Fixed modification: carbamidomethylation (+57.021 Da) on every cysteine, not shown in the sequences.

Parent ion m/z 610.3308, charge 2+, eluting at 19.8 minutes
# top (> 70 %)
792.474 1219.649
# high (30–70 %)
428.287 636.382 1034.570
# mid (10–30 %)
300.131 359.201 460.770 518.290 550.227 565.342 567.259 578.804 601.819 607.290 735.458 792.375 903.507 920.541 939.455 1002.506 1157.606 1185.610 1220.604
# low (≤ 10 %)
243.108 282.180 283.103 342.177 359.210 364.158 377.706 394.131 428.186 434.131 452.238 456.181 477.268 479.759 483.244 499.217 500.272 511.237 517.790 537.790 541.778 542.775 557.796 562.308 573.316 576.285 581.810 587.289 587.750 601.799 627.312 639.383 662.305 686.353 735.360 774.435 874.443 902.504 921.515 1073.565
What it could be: {"GQNQGVAHPLAK": 0.99}
PTMs: none
Formula: C52H86N18O16
Theoretical neutral mass: 1218.6469 Da
Matched intensity: 64%
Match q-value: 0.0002
Protein: Acyl-CoA dehydrogenase (CCNA_02413, A0A0H3CC12)
Observed mass: 1218.647 Da
Termini: one end was not made by the enzyme
Order not shown by the fragments: P9-L10
Assignments: 243.108 -> int QN; 282.180 -> int PLA; 283.103 -> b3-NH3; 300.131 -> b3; 428.186 -> b4; 428.287 -> y4; 460.770 -> y9(2+); 517.790 -> y10(2+); 518.290 -> y10(2+)+i; 565.342 -> y5; 567.259 -> b6-NH3; 573.316 -> y11-NH3(2+); 581.810 -> y11(2+); 601.819 -> p-NH3(2+); 636.382 -> y6; 735.458 -> y7; 792.375 -> b8; 792.474 -> y8; 903.507 -> y9-NH3; 920.541 -> y9; 1002.506 -> b10; 1034.570 -> y10; 1073.565 -> b11; 1219.649 -> p

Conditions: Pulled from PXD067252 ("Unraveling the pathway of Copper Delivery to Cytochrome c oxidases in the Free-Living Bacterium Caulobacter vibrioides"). Sample source (organism): Caulobacter vibrioides NA1000. Sample details: strain: NA1000; material: whole cells. The proteins had been digested by trypsin. The mass spectrometer used for acquisition was timsTOF Pro.